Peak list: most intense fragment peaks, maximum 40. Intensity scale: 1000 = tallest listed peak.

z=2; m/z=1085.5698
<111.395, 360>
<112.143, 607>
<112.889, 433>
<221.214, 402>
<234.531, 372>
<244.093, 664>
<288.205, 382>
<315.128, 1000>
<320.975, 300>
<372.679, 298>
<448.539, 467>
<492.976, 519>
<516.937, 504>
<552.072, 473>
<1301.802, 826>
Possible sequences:
  NEAVFLEQALTM[Oxidation]YGLSVLR - about even
Peak assignments:
244.093	b2
288.205	y2
315.128	b3

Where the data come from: Experimental condition: organism: Treponema pedis; material: cell pellet. Enzyme used for proteolysis: trypsin. Instrument used: Q Exactive.